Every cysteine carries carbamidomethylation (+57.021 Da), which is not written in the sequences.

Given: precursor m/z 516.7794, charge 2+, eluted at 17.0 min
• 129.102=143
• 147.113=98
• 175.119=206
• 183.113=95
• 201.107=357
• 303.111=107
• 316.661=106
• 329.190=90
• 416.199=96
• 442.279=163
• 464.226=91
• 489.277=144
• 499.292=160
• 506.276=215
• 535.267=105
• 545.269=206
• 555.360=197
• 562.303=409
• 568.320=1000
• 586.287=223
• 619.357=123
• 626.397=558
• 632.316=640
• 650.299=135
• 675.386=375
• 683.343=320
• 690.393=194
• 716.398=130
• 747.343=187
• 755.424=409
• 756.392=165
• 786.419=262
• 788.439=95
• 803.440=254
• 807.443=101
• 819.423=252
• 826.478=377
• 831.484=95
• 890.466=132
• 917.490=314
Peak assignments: 175.119 [y1 +R]; 506.276 [y4 +LAM(ox)]; 619.357 [y5 +I]; 690.393 [y6 +A]; 819.423 [y7 +E]; 890.466 [y8 +A]; 329.190 [y3-CH4SO]; 442.279 [y4-CH4SO]; 555.360 [y5-CH4SO]; 626.397 [y6-CH4SO]; 826.478 [y8-CH4SO]
Possible peptides:
1. AAAEAILAM(ox)R (probable, 90%)
Elemental formula: C43H77N13O14S; Calculated mass: 1031.5434 Da; Share of listed intensity explained: 27%; Bonds covered: 6 of 9; Source protein: FAD-binding domain-containing protein (PPAR00522_LOCUS5801, A0A7S0UUD0); Position in protein: 377-386; Precursor neutral mass: 1031.544 Da; Residues the ladder does not order: L7-M9

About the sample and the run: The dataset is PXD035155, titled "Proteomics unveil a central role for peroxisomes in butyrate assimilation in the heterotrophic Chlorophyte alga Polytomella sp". The origin of the sample is Polytomella sp. SAG 198.80. Experimental condition: strain: SAG 198.80; material: cells; medium: HAP medium with acetate (1 gC/L); time: exponential growth phase. The protease used was trypsin. What were the spectra measured on? Q Exactive HF.